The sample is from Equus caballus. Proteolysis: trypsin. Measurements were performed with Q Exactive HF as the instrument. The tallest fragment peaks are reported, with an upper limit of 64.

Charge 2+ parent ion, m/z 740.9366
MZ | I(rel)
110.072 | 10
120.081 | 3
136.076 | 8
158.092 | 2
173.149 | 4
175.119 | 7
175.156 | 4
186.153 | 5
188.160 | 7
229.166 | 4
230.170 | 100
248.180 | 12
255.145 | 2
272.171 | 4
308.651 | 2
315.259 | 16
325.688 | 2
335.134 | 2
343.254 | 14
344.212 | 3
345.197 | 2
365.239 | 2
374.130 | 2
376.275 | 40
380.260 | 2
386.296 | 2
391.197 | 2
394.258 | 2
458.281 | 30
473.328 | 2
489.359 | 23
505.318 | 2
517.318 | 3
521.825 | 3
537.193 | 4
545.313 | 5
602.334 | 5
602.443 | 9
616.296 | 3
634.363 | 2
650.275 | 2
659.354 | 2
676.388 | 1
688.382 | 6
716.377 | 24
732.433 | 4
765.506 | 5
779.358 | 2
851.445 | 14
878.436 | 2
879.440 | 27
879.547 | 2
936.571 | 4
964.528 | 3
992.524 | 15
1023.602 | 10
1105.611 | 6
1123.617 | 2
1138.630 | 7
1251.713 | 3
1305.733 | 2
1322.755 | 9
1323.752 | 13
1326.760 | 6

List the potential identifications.
[TMT6plex]-IDSGNYILK[TMT6plex] - secure, 99%

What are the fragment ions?
230.170 intact tag; 376.275 y1; 458.281 b2; 879.440 b6; 716.377 b5; 489.359 y2; 315.259 a1; 992.524 b7; 851.445 a6; 343.254 b1; 1023.602 y7; 602.443 y3; 136.076 imm. Y; 1138.630 y8; 1105.611 b8; 688.382 a5; 602.334 b4; 545.313 b3; 765.506 y4; 936.571 y6; 732.433 prec-NH3 2+; 964.528 a7; 517.318 a3; 879.547 y5; 374.130 internal DSGN; 335.134 internal GNY; 391.197 internal NYI

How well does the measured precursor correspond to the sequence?
The calculated value is m/z 740.9424, and the resulting error is -7.8 ppm.

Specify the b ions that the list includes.
b1, b2, b3, b4, b5, b6, b7 and b8.

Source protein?
Titin (TTN, A0A5F5PKC5), residues 23499 to 23507.

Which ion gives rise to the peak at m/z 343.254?
That peak, m/z 343.254, is b1: the first residue (I), charge 1+.